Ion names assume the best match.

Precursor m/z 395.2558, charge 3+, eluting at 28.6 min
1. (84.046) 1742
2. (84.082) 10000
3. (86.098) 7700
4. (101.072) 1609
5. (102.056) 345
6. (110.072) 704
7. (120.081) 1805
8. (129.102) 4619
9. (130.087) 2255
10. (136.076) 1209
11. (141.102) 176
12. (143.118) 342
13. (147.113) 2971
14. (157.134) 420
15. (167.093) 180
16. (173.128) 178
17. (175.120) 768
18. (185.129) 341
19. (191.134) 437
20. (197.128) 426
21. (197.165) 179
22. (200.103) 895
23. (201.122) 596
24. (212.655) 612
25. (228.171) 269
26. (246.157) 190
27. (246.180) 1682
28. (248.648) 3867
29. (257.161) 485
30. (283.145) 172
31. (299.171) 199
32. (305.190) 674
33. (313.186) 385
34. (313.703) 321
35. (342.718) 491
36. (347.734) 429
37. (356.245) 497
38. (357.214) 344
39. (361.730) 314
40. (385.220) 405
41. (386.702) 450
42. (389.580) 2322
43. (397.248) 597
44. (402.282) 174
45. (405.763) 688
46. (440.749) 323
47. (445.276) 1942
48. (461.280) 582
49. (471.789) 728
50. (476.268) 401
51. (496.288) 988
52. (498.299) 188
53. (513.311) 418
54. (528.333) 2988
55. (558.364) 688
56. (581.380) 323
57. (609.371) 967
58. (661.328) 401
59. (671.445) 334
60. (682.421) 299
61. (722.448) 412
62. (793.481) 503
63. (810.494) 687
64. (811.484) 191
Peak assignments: 84.046 -> Q-NH3 immonium, 84.082 -> K-NH3 immonium, 86.098 -> L/I immonium, 101.072 -> Q immonium, 129.102 -> y1-H2O, 130.087 -> y1-NH3, 147.113 -> y1, 157.134 -> int. LA-CO, 185.129 -> int. LA, 191.134 -> b3-NH3++, 200.103 -> int. AQ, 228.171 -> y2-H2O, 246.180 -> y2, 248.648 -> b4-NH3++, 257.161 -> b4++, 299.171 -> int. AQV, 305.190 -> b5-NH3++, 313.186 -> int. LAQ, 313.703 -> b5++, 357.214 -> y3-NH3, 361.730 -> b6-NH3++, 385.220 -> y7-NH3++, 389.580 -> parent-NH3+++, 397.248 -> b7-NH3++, 405.763 -> b7++, 445.276 -> y4, 461.280 -> b8-NH3++, 471.789 -> y8++, 496.288 -> b4-NH3, 513.311 -> b4, 528.333 -> y9++, 558.364 -> y5, 609.371 -> b5-NH3, 671.445 -> y6, 722.448 -> b6-NH3
Putative peptide: KIRDILAQVK, very strong, 99%
Bond coverage: 8 of 9 | Protein's organism: Homo sapiens

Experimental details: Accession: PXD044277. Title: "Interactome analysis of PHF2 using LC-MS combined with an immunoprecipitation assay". Sample origin: Homo sapiens. Recorded for this sample: strain: HepG2; material: cells; genotype: overexpression of Flag/SBP-tagged PHF2; extract: anti-Flag affinity pull-down; treatment: bait: Flag/SBP-PHF2. enzyme=trypsin. For these measurements the instrument was Q Exactive and fragmentation was done by HCD.